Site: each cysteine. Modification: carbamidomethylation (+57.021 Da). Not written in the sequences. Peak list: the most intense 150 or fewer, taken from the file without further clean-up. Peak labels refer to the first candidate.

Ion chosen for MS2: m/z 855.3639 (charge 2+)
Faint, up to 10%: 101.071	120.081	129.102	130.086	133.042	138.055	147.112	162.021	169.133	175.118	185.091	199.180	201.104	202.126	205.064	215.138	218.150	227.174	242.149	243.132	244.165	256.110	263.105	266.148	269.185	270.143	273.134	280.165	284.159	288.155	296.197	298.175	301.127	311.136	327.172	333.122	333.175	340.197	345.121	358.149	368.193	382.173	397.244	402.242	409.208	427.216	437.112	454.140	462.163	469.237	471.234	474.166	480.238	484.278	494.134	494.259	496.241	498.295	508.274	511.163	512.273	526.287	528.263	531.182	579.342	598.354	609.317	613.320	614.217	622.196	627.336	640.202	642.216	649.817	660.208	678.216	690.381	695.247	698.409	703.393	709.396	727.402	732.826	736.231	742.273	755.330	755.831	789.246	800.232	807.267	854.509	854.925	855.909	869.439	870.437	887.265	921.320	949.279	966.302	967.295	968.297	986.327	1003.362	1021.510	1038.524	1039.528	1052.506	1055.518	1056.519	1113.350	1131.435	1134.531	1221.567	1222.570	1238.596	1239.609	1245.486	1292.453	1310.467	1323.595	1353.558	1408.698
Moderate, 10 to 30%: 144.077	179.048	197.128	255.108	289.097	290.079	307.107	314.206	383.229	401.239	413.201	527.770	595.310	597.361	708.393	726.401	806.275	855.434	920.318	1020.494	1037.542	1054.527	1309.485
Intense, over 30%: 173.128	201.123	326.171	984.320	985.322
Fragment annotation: 101.071 Q immonium, 133.042 C(cam) immonium, 169.133 internal PV-CO, 173.128 a2, 179.048 y1, 185.091 internal SP, 197.128 internal PV, 201.123 b2, 202.126 b2+i, 205.064 internal GM(+15.99), 266.148 internal SPV-H2O, 280.165 internal LSP-H2O, 284.159 internal SPV, 289.097 y2-H2O, 290.079 y2-NH3, 296.197 b3-H2O, 298.175 internal LSP, 307.107 y2, 314.206 b3, 326.171 internal PVE, 327.172 internal PVE+i, 333.122 internal GM(+15.99)Q, 345.121 internal PSC, 383.229 b4-H2O, 397.244 internal VLSP, 401.239 b4, 402.242 b4+i, 413.201 internal SPVE, 437.112 y3-NH3, 454.140 y3, 462.163 internal EGM(+15.99)Q, 474.166 internal EPSC, 494.134 y4-NH3, 498.295 b5, 511.163 y4, 597.361 b6, 622.196 y5-H2O, 640.202 y5, 678.216 internal PSCEGM(+15.99), 698.409 a7, 708.393 b7-H2O, 709.396 b7-H2O+i, 726.401 b7, 727.402 b7+i, 800.232 y6, 887.265 y7, 920.318 y8-CH4SO, 921.320 y8-CH4SO+i, 966.302 y8-H2O, 967.295 y8-NH3, 968.297 y8-NH3+i, 984.320 y8, 985.322 y8+i, 986.327 y8+2i, 1052.506 b10-H2O, 1245.486 y11-CH4SO, 1292.453 y11-NH3, 1309.485 y11
Likeliest peptide: TVLSPVEPSCEGM(+15.99)QC
Posterior probability: 99%
Modifications: oxidation on M13
Formula: C68H112N18O27S3
Monoisotopic mass: 1708.7106 Da
Precursor error: +1.5 ppm
Explained intensity: 61%
Cleavages seen: 13 of 14
Stretches of unproven order: T1-V2

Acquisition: Sample from Homo sapiens. Fragmentation | HCD.